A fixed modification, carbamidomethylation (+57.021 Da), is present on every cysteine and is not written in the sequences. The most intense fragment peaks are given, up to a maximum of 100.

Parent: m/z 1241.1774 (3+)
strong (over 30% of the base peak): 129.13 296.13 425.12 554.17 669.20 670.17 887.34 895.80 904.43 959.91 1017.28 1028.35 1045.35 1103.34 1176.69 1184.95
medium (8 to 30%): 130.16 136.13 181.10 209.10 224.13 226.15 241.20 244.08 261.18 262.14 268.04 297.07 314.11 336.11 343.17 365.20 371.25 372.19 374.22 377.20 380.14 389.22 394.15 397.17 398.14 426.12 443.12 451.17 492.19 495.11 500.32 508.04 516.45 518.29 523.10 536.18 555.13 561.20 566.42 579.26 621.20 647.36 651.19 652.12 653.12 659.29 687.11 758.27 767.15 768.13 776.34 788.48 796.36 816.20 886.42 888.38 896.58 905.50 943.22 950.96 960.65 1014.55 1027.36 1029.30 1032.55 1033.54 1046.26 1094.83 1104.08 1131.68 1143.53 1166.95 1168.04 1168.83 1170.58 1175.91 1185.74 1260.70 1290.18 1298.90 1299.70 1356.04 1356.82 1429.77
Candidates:
1. (+42.01)-S(+79.97)S(+79.97)DEEDFNDIYGDDKPTTTEEVKKEEEQNK	tentative
2. (+42.01)-S(+79.97)SDEEDFNDIY(+79.97)GDDKPTTTEEVKKEEEQNK	doubtful
3. (+42.01)-S(+79.97)SDEEDFNDIYGDDKPT(+79.97)TTEEVKKEEEQNK	doubtful
4. (+42.01)-SS(+79.97)DEEDFNDIYGDDKPT(+79.97)TTEEVKKEEEQNK	doubtful
Protein: Nuclear polyadenylated RNA-binding protein 4 (HRP1, Q99383); Position in protein: 2-31
Assigned peaks for the first candidate:
  129.13 y1-H2O
  136.13 imm Y
  261.18 y2
  371.25 y3-H2O
  372.19 y3-NH3
  377.20 b2
  389.22 y3
  394.15 b3-H3PO4
  492.19 b3
  518.29 y4
  523.10 b4-H3PO4
  566.42 y9²⁺
  621.20 b4 or b9²⁺
  647.36 y5
  767.15 b6-H3PO4
  768.13 b6-H3PO4 M+1
  776.34 y6
  886.42 y7-H2O or y15-H2O²⁺
  895.80 y15²⁺
  904.43 y7
  905.50 y7 M+1
  959.91 y16²⁺
  1014.55 y8-H2O
  1017.28 y17²⁺
  1028.35 b8-H3PO4
  1029.30 b8-H3PO4 M+1
  1032.55 y8
  1033.54 y8 M+1
  1103.34 y19²⁺
  1131.68 y9
  1166.95 b19²⁺
  1184.95 y20²⁺
  1260.70 y10
  1298.90 y22²⁺
  1356.04 y23²⁺

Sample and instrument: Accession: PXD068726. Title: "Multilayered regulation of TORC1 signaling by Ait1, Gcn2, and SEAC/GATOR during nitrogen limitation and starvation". The sample was obtained from Saccharomyces cerevisiae. The proteins had been digested by trypsin. MS instrument: Orbitrap Fusion Lumos. Fragment m/z values are accurate only to about 0.5.